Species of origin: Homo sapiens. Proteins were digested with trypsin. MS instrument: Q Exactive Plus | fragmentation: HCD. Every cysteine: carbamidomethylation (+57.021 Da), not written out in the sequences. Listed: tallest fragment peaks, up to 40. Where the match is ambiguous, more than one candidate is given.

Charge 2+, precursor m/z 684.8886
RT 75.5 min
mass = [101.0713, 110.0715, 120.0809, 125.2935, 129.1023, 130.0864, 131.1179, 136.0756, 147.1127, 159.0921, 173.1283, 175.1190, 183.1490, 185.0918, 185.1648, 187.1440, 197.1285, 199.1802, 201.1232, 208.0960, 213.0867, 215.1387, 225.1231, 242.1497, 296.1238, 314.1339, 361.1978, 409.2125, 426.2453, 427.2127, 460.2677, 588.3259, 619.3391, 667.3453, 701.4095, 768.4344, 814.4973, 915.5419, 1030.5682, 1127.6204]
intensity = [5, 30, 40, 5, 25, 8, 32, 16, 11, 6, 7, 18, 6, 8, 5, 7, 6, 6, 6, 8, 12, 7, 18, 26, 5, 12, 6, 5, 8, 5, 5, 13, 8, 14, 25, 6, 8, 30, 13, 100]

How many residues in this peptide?
A total of 11 residues.

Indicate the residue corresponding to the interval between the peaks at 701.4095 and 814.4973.
The spacing comes out at 113.0878. That corresponds to leucine or isoleucine (L/I), residue mass 113.0841.

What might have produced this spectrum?
IQPDTIIQVWR
Est. probability: 0.99
Other candidates: none found

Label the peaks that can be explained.
ion	m/z
immonium Q	101.07
immonium W	159.09
y1	175.12
internal PD-CO	185.09
internal TI-CO	187.14
internal TI-H2O	197.13
internal PD	213.09
internal TI	215.14
b2-NH3	225.12
b2	242.15
internal PDT-H2O	296.12
internal PDT	314.13
y2	361.20
y3	460.27
y4	588.33
y10-H2O^2+	619.34
y5	701.41
y6	814.50
y7	915.54
y8	1030.57
y9	1127.62

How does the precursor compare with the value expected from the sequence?
The error is +4.8 ppm relative to the theoretical m/z of 684.8853.